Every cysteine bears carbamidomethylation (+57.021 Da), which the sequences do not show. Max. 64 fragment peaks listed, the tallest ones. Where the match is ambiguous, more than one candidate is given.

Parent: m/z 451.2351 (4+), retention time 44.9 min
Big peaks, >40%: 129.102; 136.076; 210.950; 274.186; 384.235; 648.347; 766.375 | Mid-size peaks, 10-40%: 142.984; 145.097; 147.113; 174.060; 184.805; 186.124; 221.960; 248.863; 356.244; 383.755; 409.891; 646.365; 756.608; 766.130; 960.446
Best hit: KKEVTAGQGHDFTEVR
Confidence: 90%
Could also be: none
Modified residues: none; Chemical formula: C77H124N24O26; Explained intensity: 27%; Backbone bonds with an ion: 4 of 15; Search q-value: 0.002; From protein: Translation elongation factor KOW-like domain-containing protein (LtaPh_2517300, A0A640KIG8); Protein positions: 89-104; Stretches of unproven order: E3-Q8, G9-H10, D11-E14, V15-R16
Marked peaks: b2++ = 129.102 | y2 = 274.186 | y6 = 766.375 | y8 = 960.446

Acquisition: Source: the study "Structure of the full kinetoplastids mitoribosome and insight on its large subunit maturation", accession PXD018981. The study covers Leishmania tarentolae and Trypanosoma cruzi cruzi. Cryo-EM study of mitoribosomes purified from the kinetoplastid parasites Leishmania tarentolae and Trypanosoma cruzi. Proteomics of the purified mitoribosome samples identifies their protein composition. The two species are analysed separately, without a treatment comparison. Peptides were produced with trypsin as the protease. The mass spectrometer used for acquisition was Q Exactive.